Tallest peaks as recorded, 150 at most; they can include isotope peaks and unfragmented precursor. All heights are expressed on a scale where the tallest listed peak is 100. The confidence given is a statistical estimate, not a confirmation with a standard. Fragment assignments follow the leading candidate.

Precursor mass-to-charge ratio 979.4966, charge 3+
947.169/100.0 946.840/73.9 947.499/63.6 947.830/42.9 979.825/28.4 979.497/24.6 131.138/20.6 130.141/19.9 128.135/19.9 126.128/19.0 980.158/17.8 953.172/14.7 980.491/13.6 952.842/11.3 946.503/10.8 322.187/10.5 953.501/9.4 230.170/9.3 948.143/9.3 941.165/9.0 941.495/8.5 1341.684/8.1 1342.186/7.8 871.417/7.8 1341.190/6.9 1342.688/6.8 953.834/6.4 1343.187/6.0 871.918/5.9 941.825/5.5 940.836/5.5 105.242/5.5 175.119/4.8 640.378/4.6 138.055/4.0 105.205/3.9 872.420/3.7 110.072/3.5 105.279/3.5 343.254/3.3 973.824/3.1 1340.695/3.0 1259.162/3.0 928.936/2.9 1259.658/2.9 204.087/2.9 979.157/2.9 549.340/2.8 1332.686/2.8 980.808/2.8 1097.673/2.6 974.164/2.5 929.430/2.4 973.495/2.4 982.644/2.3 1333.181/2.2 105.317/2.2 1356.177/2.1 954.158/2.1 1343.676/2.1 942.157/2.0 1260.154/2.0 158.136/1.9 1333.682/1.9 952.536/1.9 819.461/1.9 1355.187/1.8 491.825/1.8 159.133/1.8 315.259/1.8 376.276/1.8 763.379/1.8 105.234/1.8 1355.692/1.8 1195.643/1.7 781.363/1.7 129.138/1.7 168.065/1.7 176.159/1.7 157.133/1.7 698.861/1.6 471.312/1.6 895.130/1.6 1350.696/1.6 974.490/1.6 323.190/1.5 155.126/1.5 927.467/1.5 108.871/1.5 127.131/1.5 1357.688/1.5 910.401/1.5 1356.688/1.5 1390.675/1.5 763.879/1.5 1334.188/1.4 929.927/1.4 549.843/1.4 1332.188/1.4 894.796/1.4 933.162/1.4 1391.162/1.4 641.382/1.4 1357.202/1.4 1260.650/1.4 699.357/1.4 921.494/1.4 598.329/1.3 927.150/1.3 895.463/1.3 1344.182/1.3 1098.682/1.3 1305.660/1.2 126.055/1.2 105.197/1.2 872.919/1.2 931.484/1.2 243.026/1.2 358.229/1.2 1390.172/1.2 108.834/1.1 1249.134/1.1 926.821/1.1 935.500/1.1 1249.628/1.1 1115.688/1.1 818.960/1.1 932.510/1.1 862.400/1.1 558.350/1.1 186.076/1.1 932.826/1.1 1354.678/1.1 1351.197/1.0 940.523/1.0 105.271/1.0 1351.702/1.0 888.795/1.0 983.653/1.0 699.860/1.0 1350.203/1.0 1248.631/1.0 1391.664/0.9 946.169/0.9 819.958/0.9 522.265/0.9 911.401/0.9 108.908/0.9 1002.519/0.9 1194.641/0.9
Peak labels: 175.119 = y1; 322.187 = y2; 522.265 = y4; 781.363 = y6; 910.401 = y7; 698.861 = y9++; 763.379 = y10++; 871.417 = y12++; 928.936 = y13++; 343.254 = b1; 471.312 = b2; 1195.643 = b6; 598.329 = b6++; 862.400 = y12-H2O++; 1248.631 = y17-H3PO4++; 982.644 = b5-H3PO4; 491.825 = b5-H3PO4++; 1097.673 = b6-H3PO4; 549.340 = b6-H3PO4++; 940.523 = b10-H2O++; 1194.641 = b15-H3PO4++; 1259.162 = b16-H3PO4++; 1332.686 = b17-H3PO4++; 315.259 = a1; 946.840 = precursor-H3PO4+++; 973.495 = precursor-H2O+++; 979.497 = precursor+++; 230.170 = tag ion; 126.128 = tag reporter; 127.131 = tag reporter; 128.135 = tag reporter; 129.138 = tag reporter; 130.141 = tag reporter; 131.138 = tag reporter; 323.190 = y2 isotope; 549.843 = b6-H3PO4++ isotope; 699.357 = y9++ isotope; 699.860 = y9++ 2nd isotope; 763.879 = y10++ isotope; 871.918 = y12++ isotope; 872.420 = y12++ 2nd isotope; 872.919 = y12++ 3rd isotope; 911.401 = y7 isotope; 929.430 = y13++ isotope; 929.927 = y13++ 2nd isotope; 947.169 = precursor-H3PO4+++ isotope; 947.499 = precursor-H3PO4+++ 2nd isotope; 947.830 = precursor-H3PO4+++ 3rd isotope; 973.824 = precursor-H2O+++ isotope; 974.164 = precursor-H2O+++ 2nd isotope; 974.490 = precursor-H2O+++ 3rd isotope; 979.825 = precursor+++ isotope; 980.158 = precursor+++ 2nd isotope; 980.491 = precursor+++ 3rd isotope; 983.653 = b5-H3PO4 isotope; 1098.682 = b6-H3PO4 isotope; 1249.134 = y17-H3PO4++ isotope; 1249.628 = y17-H3PO4++ 2nd isotope; 1259.658 = b16-H3PO4++ isotope; 1260.154 = b16-H3PO4++ 2nd isotope; 1260.650 = b16-H3PO4++ 3rd isotope; 1333.181 = b17-H3PO4++ isotope; 1333.682 = b17-H3PO4++ 2nd isotope; 1334.188 = b17-H3PO4++ 3rd isotope
Top hit: [TMT6plex]-IQAK[TMT6plex]T[Phospho]DSEEK[TMT6plex]EEQMAEFR
Match confidence: 0.99
Other contenders: none found
Modified residues: a TMT 6/10/11-plex tag on the N-terminus, a TMT 6/10/11-plex tag on K4, phosphorylation on T5 and a TMT 6/10/11-plex tag on K10
Error: +2.5 ppm
Bonds covered: 11 of 17
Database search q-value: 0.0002
Protein match: Tryptophan 2,3-dioxygenase (Tdo2, P48776)
Protein positions: 241-258
Measured neutral mass: 2935.468 Da
Order not shown by the fragments: A3-T5, S7-E8, K10-E11, Q13-M14, A15-E16

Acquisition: Organism(s): Mus musculus. The sample: material: liver; extract: phosphopeptides (IMAC enrichment). Protease: trypsin. MS/MS on Q Exactive Plus, fragmentation by HCD.